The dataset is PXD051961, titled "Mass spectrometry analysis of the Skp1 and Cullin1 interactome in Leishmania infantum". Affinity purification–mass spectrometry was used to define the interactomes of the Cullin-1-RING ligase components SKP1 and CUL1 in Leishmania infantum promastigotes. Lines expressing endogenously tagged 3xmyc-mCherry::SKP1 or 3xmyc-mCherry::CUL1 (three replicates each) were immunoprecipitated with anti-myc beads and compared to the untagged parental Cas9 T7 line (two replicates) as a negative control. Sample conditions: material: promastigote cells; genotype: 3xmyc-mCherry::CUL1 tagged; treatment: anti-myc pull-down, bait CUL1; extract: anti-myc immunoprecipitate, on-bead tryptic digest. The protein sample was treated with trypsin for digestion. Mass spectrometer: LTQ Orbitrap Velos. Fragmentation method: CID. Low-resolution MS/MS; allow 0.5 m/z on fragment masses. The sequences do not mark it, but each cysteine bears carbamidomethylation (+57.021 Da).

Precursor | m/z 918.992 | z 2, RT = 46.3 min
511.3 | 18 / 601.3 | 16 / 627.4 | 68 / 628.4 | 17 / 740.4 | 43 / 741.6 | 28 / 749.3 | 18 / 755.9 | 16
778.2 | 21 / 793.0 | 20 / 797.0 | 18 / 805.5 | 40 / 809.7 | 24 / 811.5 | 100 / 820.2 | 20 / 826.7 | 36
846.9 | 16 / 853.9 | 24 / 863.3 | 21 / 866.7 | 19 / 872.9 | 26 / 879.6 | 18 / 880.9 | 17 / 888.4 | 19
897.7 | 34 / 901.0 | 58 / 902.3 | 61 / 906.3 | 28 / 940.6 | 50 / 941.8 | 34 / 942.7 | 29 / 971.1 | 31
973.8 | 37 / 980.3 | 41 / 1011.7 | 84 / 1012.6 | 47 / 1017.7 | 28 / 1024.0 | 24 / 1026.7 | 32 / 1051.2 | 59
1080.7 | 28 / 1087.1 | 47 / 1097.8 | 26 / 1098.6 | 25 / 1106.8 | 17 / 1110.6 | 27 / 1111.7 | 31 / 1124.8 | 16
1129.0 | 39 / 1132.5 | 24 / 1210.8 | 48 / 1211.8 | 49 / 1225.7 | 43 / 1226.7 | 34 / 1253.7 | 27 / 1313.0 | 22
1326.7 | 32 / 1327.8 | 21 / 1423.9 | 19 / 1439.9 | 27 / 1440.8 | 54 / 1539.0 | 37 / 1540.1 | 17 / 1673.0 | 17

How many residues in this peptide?
It contains 17 residues.

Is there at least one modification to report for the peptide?
No modifications to list.

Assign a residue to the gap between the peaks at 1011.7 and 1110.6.
Taking the difference yields 98.9, in agreement with valine (V), residue mass 99.1.

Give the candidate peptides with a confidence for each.
NIAVLTDVAEALTESYK
Confidence: very likely

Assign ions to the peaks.
- 511.3: b5
- 627.4: y5
- 628.4: y5 iso1
- 740.4: y6
- 805.5: y15^2
- 809.7: b8-NH3
- 811.5: y7
- 826.7: b8
- 879.6: b9-H2O
- 897.7: b9
- 940.6: y8
- 941.8: y8 iso1
- 1011.7: y9
- 1012.6: y9 iso1
- 1026.7: b10
- 1080.7: b11-NH3
- 1097.8: b11
- 1110.6: y10
- 1210.8: b12
- 1225.7: y11
- 1226.7: y11 iso1
- 1326.7: y12
- 1327.8: y12 iso1
- 1423.9: b14-NH3
- 1439.9: y13
- 1440.8: b14
- 1539.0: y14
- 1540.1: y14 iso1
- 1673.0: b16-H2O

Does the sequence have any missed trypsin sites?
There are none.

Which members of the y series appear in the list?
y5, y6, y7, y8, y9, y10, y11, y12, y13, y14 and y15.

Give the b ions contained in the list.
b5, b8, b9, b10, b11, b12 and b14.